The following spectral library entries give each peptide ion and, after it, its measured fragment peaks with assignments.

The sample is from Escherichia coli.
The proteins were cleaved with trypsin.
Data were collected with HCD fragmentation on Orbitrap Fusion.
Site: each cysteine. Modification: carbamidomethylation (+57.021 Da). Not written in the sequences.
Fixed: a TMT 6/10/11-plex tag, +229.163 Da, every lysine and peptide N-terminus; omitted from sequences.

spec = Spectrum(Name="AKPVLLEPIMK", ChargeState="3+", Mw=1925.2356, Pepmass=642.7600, MZ=np.array([120.081, 136.075, 148.785, 148.789, 148.792, 148.796, 148.800, 148.804, 148.808, 148.811, 148.815, 159.139, 176.165, 181.611, 183.149, 211.144, 230.176, 301.213, 315.745, 329.742, 343.260, 349.190, 359.233, 364.713, 376.281, 413.805, 427.802, 462.349, 470.347, 484.344, 500.345, 507.322, 526.889, 540.886, 559.326, 591.410, 605.408, 620.405, 637.089, 644.839, 653.934, 658.477, 696.466, 717.458, 799.455, 809.549, 814.032, 828.489, 846.500, 849.548, 854.598, 876.062, 884.567, 885.068, 922.633, 959.583, 967.680, 1051.675, 1080.764, 1126.655, 1209.806, 1210.809, 1269.792, 1610.995]), ab=np.array([9, 11, 8, 7, 5, 17, 24, 18, 7, 6, 8, 5, 5, 13, 19, 10, 49, 7, 12, 23, 5, 7, 17, 5, 33, 32, 60, 5, 27, 86, 14, 59, 15, 60, 8, 22, 79, 19, 8, 5, 15, 15, 5, 100, 7, 5, 5, 6, 15, 6, 9, 5, 18, 61, 5, 10, 11, 9, 8, 5, 15, 17, 7, 5]), assignment=["", "", "", "", "", "", "", "", "", "", "", "", "", "", "", "", "", "b1", "", "b2 2+", "", "", "y4 2+", "", "y1", "", "b4 2+", "", "", "b5 2+", "", "y2", "", "b6 2+", "", "", "b7 2+", "y3", "precursor-NH3 3+", "", "b8 2+", "b2", "", "y4", "", "", "", "y5-H2O", "y5", "", "b4", "", "", "", "", "y6", "b5", "", "b6", "", "b7", "b7 isotope", "", ""])
P(correct): 99%

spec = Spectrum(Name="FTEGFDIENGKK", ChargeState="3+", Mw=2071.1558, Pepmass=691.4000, MZ=np.array([120.081, 159.139, 176.166, 181.606, 181.613, 188.166, 230.176, 248.187, 349.250, 376.282, 377.245, 395.787, 452.809, 478.292, 517.330, 546.388, 573.872, 579.340, 607.335, 631.886, 632.435, 655.313, 664.357, 674.362, 677.058, 685.394, 685.728, 733.430, 733.932, 746.477, 787.446, 790.567, 797.951, 798.453, 811.425, 848.475, 848.975, 857.962, 858.463, 875.520, 878.964, 904.610, 922.009, 922.511, 926.451, 936.017, 948.521, 949.020, 949.517, 957.528, 958.029, 972.027, 988.604, 1033.651, 1116.578, 1168.578, 1169.582, 1307.720, 1538.807, 1685.878, 1738.898, 1739.894, 1755.915, 1756.917]), ab=np.array([8, 4, 5, 3, 2, 4, 33, 2, 5, 12, 9, 5, 8, 3, 3, 2, 18, 2, 5, 2, 3, 3, 4, 6, 3, 2, 7, 4, 6, 4, 3, 3, 2, 4, 2, 6, 11, 2, 4, 2, 2, 4, 3, 9, 16, 2, 2, 8, 14, 29, 100, 2, 6, 3, 2, 2, 2, 2, 3, 2, 2, 3, 5, 10]), assignment=["imm F", "", "", "", "", "", "", "", "a1", "y1", "b1", "y3 2+", "y4 2+", "b2", "y5 2+", "", "y6 2+", "a3", "b3", "", "", "", "b4", "", "", "precursor-H2O 3+", "precursor-NH3 3+", "y9 2+", "y9 2+ isotope", "", "", "y3", "y10 2+", "", "b5", "y11 2+", "b11 2+", "", "", "", "", "y4", "", "", "b6", "", "", "", "", "", "", "", "", "y5", "", "b8", "b8 isotope", "", "", "", "", "", "", ""])
P(correct): 99%

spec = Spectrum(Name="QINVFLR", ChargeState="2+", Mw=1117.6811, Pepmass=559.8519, MZ=np.array([110.071, 120.081, 136.075, 148.765, 148.774, 148.779, 148.783, 148.788, 148.793, 148.798, 148.803, 148.808, 148.812, 148.817, 148.822, 148.827, 148.835, 158.092, 175.119, 176.166, 181.611, 188.166, 200.103, 228.134, 230.176, 233.165, 248.187, 271.176, 284.087, 288.203, 293.184, 327.202, 330.240, 342.719, 358.234, 376.281, 418.244, 433.303, 435.271, 443.324, 471.319, 534.339, 550.845, 551.337, 563.260, 571.215, 585.361, 631.357, 648.382, 656.435, 684.429, 686.240, 747.380, 761.465, 803.502, 831.497, 832.384, 849.305, 889.523, 943.533, 944.581, 960.560, 988.555, 1019.408]), ab=np.array([2, 18, 6, 2, 4, 4, 7, 7, 8, 19, 19, 8, 8, 7, 4, 4, 3, 6, 40, 5, 7, 2, 3, 2, 25, 4, 3, 7, 2, 5, 5, 2, 5, 4, 15, 8, 4, 4, 3, 3, 8, 3, 3, 7, 4, 5, 28, 3, 6, 6, 35, 3, 3, 12, 3, 25, 3, 4, 7, 7, 7, 100, 3, 6]), assignment=["", "imm F", "", "", "", "", "", "", "", "", "", "", "", "", "", "", "", "y1-NH3", "y1", "", "", "", "", "IN internal", "", "", "", "y2-NH3", "", "y2", "", "INV internal", "a1", "", "b1", "", "y3-NH3", "", "y3", "a2", "b2", "y4", "precursor-H2O 2+", "precursor-NH3 2+", "", "", "b3", "y5-NH3", "y5", "a4", "b4", "", "", "y6", "a5", "b5", "", "", "", "", "b6", "", "", ""])
P(correct): 99%

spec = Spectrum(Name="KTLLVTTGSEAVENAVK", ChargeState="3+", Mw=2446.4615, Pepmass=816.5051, MZ=np.array([148.710, 148.719, 148.733, 148.742, 148.747, 148.751, 148.756, 148.761, 148.765, 148.770, 148.775, 148.779, 148.784, 148.789, 148.793, 148.798, 148.804, 148.809, 148.813, 148.818, 148.823, 148.827, 148.832, 148.836, 148.841, 148.846, 148.850, 148.855, 148.860, 148.864, 148.869, 148.878, 148.887, 148.892, 148.933, 176.166, 181.609, 227.102, 230.176, 376.281, 401.290, 457.831, 475.350, 477.329, 507.366, 546.387, 548.883, 557.890, 587.336, 590.413, 627.918, 636.926, 658.377, 660.429, 680.439, 719.456, 744.960, 780.480, 789.471, 798.497, 830.012, 888.544, 894.533, 914.658]), ab=np.array([5, 6, 7, 8, 6, 8, 7, 9, 12, 8, 19, 18, 36, 33, 49, 100, 84, 35, 40, 30, 18, 16, 7, 13, 8, 11, 7, 6, 8, 7, 10, 5, 6, 6, 6, 7, 51, 7, 36, 51, 12, 17, 14, 30, 10, 6, 6, 11, 6, 42, 7, 6, 13, 10, 15, 10, 12, 18, 10, 11, 6, 7, 6, 7]), assignment=["", "", "", "", "", "", "", "", "", "", "", "", "", "", "", "", "", "", "", "", "", "", "", "", "", "", "", "", "", "", "", "", "", "", "", "", "", "", "", "y1", "b3 2+", "b4 2+", "y2", "", "b5 2+", "y3", "b6-H2O 2+", "b6 2+", "", "", "b8-H2O 2+", "b8 2+", "", "y4", "b9 2+", "", "b10 2+", "b11 2+", "y5", "", "b12 2+", "y6", "b13 2+", "b4"])
P(correct): 99%

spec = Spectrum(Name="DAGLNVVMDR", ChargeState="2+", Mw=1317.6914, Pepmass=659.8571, MZ=np.array([110.071, 136.076, 158.092, 175.119, 176.166, 181.611, 188.166, 230.176, 248.187, 273.119, 273.219, 288.203, 345.203, 350.698, 359.218, 365.244, 376.282, 388.245, 393.240, 400.733, 402.225, 404.160, 416.240, 458.287, 473.262, 489.366, 497.272, 506.324, 520.255, 558.351, 577.361, 586.346, 587.330, 628.393, 644.989, 651.352, 651.846, 664.393, 669.456, 700.388, 733.454, 735.430, 771.462, 772.465, 799.458, 800.460, 806.467, 814.441, 831.455, 898.525, 899.528, 904.473, 927.525, 974.508, 975.511, 1030.569, 1032.562, 1090.537, 1097.646, 1144.552, 1145.595, 1160.572, 1161.576, 1161.668]), ab=np.array([4, 4, 7, 72, 7, 7, 8, 48, 7, 9, 6, 28, 23, 5, 5, 4, 14, 5, 9, 4, 4, 7, 7, 4, 12, 4, 5, 5, 4, 4, 4, 9, 11, 31, 4, 7, 6, 5, 10, 34, 4, 7, 4, 6, 19, 22, 12, 7, 5, 8, 14, 11, 7, 13, 41, 4, 6, 9, 6, 6, 25, 9, 100, 8]), assignment=["", "", "y1-NH3", "y1", "", "", "", "", "", "y2-NH3", "", "", "b1", "", "", "", "", "a2", "", "", "", "y3-NH3", "b2", "", "b3", "", "", "", "y4", "a4", "", "b4", "", "", "", "precursor-NH3 2+", "", "", "", "b5", "", "", "a6", "", "b6", "", "", "", "", "b7", "", "", "", "y9", "", "", "", "", "", "", "", "", "", ""])
P(correct): 99%